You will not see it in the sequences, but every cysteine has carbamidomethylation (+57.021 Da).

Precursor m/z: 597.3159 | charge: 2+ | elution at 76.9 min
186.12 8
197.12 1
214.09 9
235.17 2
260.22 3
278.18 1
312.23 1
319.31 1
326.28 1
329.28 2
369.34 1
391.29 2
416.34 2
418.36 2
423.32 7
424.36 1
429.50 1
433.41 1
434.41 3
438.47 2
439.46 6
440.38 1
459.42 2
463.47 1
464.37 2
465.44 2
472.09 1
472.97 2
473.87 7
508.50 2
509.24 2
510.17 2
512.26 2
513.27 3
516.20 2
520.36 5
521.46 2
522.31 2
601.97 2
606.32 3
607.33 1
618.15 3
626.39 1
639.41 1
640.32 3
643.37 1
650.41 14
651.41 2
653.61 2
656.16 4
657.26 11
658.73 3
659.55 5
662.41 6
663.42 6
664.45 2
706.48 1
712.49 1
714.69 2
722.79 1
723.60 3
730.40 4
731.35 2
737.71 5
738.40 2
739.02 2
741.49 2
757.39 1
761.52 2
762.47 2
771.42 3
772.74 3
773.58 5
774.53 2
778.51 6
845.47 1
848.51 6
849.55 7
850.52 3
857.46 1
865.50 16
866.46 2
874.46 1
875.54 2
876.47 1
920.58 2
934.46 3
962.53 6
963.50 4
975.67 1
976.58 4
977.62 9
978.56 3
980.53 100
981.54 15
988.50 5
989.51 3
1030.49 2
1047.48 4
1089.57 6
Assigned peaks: y2 (260.22) | y3 (423.32) | y5 (650.41) | y6 (778.51) | y7 (865.50) | y8 (980.53) | b2 (214.09) | b3 (329.28) | b4 (416.34) | b6 (657.26) | b7 (771.42) | b8 (934.46) | b9 (1047.48) | y4-NH3 (520.36) | y6-NH3 (761.52) | y7-NH3 (848.51) | y8-H2O (962.53) | b6-NH3 (640.32) | a2 (186.12) | y3 iso1 (424.36) | y5 iso1 (651.41) | y7 iso1 (866.46) | y8 iso1 (981.54)
Peptide: NVDSQINYLK, 99%
Modified residues: none; Precursor error: +7.1 ppm; Matched intensity: 54%; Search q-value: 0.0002; Precursor neutral mass: 1192.617 Da

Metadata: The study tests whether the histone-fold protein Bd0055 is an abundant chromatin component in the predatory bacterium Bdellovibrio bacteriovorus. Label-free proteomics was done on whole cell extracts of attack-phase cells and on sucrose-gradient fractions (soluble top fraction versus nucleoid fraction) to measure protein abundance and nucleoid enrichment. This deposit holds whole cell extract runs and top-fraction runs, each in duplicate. Conditions of this sample: organism: Bdellovibrio bacteriovorus; material: cells; extract: sucrose gradient top fraction (soluble cytosolic proteins); method: LTQ Orbitrap Velos, CID, 120 min stepped gradient. Enzymatic digestion was performed using trypsin. Acquired with CID fragmentation. Expect fragment mass errors of up to 0.5 m/z.